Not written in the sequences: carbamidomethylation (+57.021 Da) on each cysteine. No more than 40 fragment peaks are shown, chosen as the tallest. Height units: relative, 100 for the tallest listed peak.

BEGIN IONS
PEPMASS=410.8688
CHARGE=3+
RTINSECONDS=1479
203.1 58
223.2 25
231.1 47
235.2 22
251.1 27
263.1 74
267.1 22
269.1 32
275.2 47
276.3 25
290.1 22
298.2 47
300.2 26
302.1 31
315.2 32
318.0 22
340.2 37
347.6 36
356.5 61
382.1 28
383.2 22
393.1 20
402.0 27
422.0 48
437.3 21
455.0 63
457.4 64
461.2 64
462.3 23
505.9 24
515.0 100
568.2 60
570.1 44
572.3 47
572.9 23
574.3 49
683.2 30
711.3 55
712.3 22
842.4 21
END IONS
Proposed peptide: SDDAMHIWKK, confident, 99%
Mods: none
Formula: C54H83N15O16S
Theoretical neutral mass: 1229.5863 Da
Share of listed intensity explained: 52%
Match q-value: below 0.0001
Source protein: Aminomethyltransferase (gcvT, P54378)
Protein positions: 201-210
Protein's organism: Bacillus subtilis
Peak annotations: 275.2 -> y2, 461.2 -> y3, 231.1 -> y3^2, 574.3 -> y4, 711.3 -> y5, 356.5 -> y5^2, 842.4 -> y6, 422.0 -> y6^2, 457.4 -> y7^2, 515.0 -> y8^2, 572.3 -> y9^2, 382.1 -> y9^3, 203.1 -> b2, 318.0 -> b3, 505.9 -> y8-H2O^2, 290.1 -> a3, 462.3 -> y3 isotope, 712.3 -> y5 isotope

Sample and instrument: The analysed material came from Bacillus subtilis subsp. subtilis NCIB 3610 = ATCC 6051 = DSM 10. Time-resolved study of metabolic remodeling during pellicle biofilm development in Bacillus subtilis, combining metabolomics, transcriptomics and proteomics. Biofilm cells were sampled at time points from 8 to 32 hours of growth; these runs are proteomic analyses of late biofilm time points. Sample details: strain: NCIB 3610; material: pellicle biofilm cells; time: 32 h. Proteins were subjected to digestion with trypsin. Fragmentation = HCD. Fragment tolerance: 0.5 m/z.